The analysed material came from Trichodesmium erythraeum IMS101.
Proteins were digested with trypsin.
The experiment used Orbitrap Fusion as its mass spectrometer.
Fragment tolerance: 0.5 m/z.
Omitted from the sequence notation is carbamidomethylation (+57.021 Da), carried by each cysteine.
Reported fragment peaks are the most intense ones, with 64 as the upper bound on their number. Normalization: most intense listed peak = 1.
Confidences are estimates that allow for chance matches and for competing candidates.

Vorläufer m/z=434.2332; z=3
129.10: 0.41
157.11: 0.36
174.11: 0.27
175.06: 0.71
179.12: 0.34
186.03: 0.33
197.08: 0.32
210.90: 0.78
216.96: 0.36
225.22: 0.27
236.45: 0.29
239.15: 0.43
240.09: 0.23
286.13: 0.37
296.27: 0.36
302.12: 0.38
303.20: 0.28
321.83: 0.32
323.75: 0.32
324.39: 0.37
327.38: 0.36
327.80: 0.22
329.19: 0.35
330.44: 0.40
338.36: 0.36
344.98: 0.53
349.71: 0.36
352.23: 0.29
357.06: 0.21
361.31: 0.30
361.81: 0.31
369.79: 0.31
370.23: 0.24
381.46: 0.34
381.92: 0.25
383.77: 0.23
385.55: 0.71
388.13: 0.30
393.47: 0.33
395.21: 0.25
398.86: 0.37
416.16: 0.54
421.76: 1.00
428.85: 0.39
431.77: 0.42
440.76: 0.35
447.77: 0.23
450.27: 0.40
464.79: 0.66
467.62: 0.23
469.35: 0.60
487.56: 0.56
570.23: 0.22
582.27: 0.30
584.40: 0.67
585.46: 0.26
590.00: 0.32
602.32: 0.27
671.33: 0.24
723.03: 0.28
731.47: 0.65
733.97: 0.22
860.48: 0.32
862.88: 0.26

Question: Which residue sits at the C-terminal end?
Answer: It is arginine (R).

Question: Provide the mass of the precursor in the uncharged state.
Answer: Multiplying (m/z − 1.00728) by 3 gives a neutral mass of 1299.678 Da.

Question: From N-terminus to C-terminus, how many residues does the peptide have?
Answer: 11 amino acid residues.

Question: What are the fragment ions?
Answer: y(1) at 175.06, y(3) at 416.16, y(4) at 487.56, y(5) at 602.32, y(5)^2 at 302.12, y(6) at 731.47, y(7) at 860.48, b(3) at 370.23, b(5) at 570.23, y(1)-18 at 157.11, y(4)-18 at 469.35, b(3)-18 at 352.23

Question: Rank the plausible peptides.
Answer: QQIAEEDAIKR - 99%

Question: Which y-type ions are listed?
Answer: y1, y3, y4, y5, y6 and y7.

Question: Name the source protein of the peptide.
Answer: Uncharacterized protein (Tery_0600, Q118N0), residues 111 to 121.

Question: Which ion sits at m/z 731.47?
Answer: The identity of the m/z 731.47 peak is y(6): the last 6 residues (EDAIKR), charge 1+.